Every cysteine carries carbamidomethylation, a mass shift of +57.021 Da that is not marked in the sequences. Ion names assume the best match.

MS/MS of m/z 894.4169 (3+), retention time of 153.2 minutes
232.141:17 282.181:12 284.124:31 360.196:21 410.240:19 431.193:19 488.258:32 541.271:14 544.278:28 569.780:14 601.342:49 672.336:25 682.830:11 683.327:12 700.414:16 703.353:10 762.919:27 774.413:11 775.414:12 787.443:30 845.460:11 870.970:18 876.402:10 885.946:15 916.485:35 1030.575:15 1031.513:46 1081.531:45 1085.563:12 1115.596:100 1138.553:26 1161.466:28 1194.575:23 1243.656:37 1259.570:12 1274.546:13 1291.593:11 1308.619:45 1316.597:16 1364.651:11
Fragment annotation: 232.14 (y2 +GR) | 360.20 (y3 +Q) | 488.26 (y4 +Q) | 601.34 (y5 +L) | 700.41 (y6 +V) | 787.44 (y7 +S) | 916.49 (y8 +E) | 1031.51 (y9 +D) | 1194.58 (y10 +Y) | 1308.62 (y11 +N) | 1161.47 (b11) | 1274.55 (b12 +L) | 1291.59 (y11-NH3)
Likeliest peptide: QTSPTNQDSSDLVNYDESVLQQGR
Certainty: 99%
Modifications: none | Elemental formula: C109H173N33O46 | Theoretical neutral mass: 2680.2212 Da | Precursor mass error: +2.8 ppm | Neutral mass: 2680.229 Da

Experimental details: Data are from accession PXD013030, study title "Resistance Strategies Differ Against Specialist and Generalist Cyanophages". Experimental condition: organism: Synechococcus; treatment: cyanophage infection. The peptides result from digestion with trypsin. Instrument used: Q Exactive. Fragmentation used: HCD.